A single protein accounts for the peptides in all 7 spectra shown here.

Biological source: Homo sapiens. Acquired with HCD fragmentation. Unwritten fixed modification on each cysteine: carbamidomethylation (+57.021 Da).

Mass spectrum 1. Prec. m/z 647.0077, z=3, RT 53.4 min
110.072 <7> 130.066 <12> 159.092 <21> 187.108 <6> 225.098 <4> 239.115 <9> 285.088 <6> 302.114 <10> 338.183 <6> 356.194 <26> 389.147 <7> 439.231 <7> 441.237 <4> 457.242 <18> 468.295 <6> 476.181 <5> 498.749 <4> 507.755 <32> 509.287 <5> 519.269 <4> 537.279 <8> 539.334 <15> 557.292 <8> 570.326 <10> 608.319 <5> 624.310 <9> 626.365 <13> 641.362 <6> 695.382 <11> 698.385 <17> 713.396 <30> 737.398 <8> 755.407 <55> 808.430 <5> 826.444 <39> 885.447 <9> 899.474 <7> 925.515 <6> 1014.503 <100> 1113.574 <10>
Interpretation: RPTLASSWDVAGGALTHSL, probability 99%
Ions assigned:
110.07 imm H
159.09 imm W
225.10 HS internal
239.12 TH internal
302.11 WD internal
338.18 b3-17
356.19 y3
389.15 SWD internal
439.23 y4-18
441.24 b8-18(2+)
457.24 y4
468.30 b4
476.18 SSWD internal
498.75 b9-18(2+)
507.76 b9(2+)
539.33 b5
557.29 b10(2+)
570.33 y5
626.37 b6
641.36 y6
695.38 b7-18
698.39 y7
713.40 b7
737.40 y8-18
755.41 y8
808.43 y9-18
826.44 y9
899.47 b8
925.52 y10
1014.50 b9
1113.57 b10

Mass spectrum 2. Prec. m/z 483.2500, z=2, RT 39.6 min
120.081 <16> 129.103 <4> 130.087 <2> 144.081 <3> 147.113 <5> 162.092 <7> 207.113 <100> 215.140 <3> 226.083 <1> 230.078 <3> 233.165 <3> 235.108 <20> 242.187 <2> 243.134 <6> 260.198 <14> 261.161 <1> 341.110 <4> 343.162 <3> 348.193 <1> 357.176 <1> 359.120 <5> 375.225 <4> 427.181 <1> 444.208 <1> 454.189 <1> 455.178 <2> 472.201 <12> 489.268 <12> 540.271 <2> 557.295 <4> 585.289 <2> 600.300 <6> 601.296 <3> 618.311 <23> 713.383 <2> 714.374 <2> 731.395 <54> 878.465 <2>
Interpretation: SFLENDLK, probability 99%
Ions assigned:
120.08 imm F
129.10 y1-18
130.09 y1-17
147.11 y1
207.11 a2
215.14 LE-28 internal
230.08 ND internal
233.17 FL-28 internal
235.11 b2
242.19 y2-18
243.13 LE internal
260.20 y2
261.16 FL internal
341.11 END-18 internal
343.16 NDL internal
348.19 b3
357.18 LEN internal
359.12 END internal
375.23 y3
472.20 LEND internal
489.27 y4
600.30 y5-18
618.31 y5
713.38 y6-18
714.37 y6-17
731.40 y6
878.47 y7

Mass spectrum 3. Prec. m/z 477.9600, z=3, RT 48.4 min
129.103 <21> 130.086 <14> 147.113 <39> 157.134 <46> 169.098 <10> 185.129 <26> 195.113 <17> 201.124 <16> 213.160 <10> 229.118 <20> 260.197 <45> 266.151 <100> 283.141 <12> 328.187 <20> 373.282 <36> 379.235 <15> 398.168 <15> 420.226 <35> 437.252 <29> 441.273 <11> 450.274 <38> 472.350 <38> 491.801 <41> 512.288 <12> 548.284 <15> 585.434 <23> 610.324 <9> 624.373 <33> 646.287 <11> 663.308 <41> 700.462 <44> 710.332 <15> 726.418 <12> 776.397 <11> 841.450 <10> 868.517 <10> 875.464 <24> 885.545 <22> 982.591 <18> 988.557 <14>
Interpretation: LAPPAPGQDLVILK, probability 99%
Ions assigned:
129.10 y1-18
130.09 y1-17
147.11 y1
157.13 a2
169.10 AP internal
185.13 b2
195.11 PP internal
201.12 DL-28 internal
213.16 LV internal
229.12 DL internal
260.20 y2
266.15 APP internal
283.14 PGQ internal
328.19 DLV internal
373.28 y3
379.24 b4
398.17 PGQD internal
420.23 PPAPG internal
441.27 DLVI internal
450.27 b5
472.35 y4
491.80 y9(2+)
548.28 PPAPGQ internal
585.43 y5
610.32 PGQDLV internal
624.37 y12(2+)
700.46 y6
868.52 y8-17
885.55 y8
982.59 y9

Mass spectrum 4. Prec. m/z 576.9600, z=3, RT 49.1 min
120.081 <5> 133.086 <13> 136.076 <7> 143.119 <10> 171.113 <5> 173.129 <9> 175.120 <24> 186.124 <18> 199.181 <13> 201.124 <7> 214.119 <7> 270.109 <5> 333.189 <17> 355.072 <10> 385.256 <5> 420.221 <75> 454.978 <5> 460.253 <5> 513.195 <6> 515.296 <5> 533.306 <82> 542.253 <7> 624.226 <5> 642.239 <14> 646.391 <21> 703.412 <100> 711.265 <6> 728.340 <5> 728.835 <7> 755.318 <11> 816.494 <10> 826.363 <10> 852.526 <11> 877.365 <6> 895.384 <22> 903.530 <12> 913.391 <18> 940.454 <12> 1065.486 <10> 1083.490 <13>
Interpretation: GPDGGEEIASIGILSSAR, probability 90%
Ions assigned:
143.12 IG-28 internal
171.11 IG internal
173.13 SI-28 internal
175.12 y1
201.12 SI internal
270.11 b3
333.19 y3
420.22 y4
513.20 b6
515.30 y5-18
533.31 y5
624.23 b7-18
642.24 b7
646.39 y6
703.41 y7
755.32 b8
816.49 y8
826.36 b9
895.38 b10-18
903.53 y9
913.39 b10
1065.49 b12-18
1083.49 b12

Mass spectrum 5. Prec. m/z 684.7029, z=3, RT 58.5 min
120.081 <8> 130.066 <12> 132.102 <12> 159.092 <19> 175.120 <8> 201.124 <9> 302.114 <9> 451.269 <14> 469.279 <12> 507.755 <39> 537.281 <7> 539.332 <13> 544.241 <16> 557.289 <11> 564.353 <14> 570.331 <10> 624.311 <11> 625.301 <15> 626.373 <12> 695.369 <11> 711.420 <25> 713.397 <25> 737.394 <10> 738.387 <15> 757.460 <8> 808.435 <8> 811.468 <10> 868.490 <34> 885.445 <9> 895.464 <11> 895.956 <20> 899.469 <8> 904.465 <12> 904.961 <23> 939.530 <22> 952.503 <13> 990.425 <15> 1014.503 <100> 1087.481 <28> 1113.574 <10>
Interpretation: RPTLASSWDVAGGALTHSLL, probability 99%
Ions assigned:
132.10 y1
159.09 imm W
201.12 SL internal
302.11 WD internal
451.27 b4-17
469.28 y4
507.76 b9(2+)
539.33 b5
557.29 b10(2+)
570.33 y5
713.40 b7
811.47 y8
868.49 y9
895.46 b18-18(2+)
895.96 b18-17(2+)
899.47 b8
904.47 b18(2+)
904.96 b18(2+)+i
939.53 y10
1014.50 b9
1113.57 b10

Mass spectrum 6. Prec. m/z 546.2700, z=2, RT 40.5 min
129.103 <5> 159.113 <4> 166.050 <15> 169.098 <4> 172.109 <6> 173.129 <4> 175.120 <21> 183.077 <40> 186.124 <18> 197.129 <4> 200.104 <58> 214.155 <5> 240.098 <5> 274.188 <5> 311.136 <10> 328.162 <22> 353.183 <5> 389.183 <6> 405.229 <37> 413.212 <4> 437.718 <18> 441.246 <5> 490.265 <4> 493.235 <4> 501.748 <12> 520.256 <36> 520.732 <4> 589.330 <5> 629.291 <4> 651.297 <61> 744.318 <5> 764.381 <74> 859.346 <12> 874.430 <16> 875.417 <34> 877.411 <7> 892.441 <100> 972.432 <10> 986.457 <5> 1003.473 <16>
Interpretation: AQQLMDMVR, probability 99%
Ions assigned:
172.11 a2
175.12 y1
183.08 b2-17
200.10 b2
274.19 y2
311.14 b3-17
328.16 b3
405.23 y3
437.72 y7-18(2+)
441.25 b4
501.75 y8-18(2+)
520.26 y4
651.30 y5
764.38 y6
874.43 y7-18
875.42 y7-17
892.44 y7
1003.47 y8-17

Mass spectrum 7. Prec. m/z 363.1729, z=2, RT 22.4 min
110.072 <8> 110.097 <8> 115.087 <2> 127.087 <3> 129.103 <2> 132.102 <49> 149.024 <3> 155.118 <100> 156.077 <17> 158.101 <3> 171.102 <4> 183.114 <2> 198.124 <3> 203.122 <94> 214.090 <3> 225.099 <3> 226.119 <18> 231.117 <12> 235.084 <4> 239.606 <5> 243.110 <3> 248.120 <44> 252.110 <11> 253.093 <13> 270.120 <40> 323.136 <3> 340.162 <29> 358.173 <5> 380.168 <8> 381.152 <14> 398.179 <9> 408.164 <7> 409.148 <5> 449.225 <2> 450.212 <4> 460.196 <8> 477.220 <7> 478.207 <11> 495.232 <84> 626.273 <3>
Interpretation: VMPQNH, probability 99%
Ions assigned:
110.07 imm H
156.08 y1
198.12 PQ-28 internal
203.12 a2
226.12 PQ internal
231.12 b2
239.61 y4-17(2+)
243.11 QN internal
248.12 y4(2+)
252.11 y2-18
253.09 y2-17
270.12 y2
340.16 PQN internal
380.17 y3-18
381.15 y3-17
398.18 y3
477.22 y4-18
478.21 y4-17
495.23 y4
626.27 y5

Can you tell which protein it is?
ATPase PAAT (PAAT, Q9H8K7).

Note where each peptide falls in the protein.
RPTLASSWDVAGGALTHSL (13-31), RPTLASSWDVAGGALTHSLL (13-32), LAPPAPGQDLVILK (49-62), GPDGGEEIASIGILSSAR (80-97), AQQLMDMVR (204-212), VMPQNH (296-301), SFLENDLK (302-309).

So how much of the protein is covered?
Of the 445 residues in the protein, the peptides cover 75, or 17%.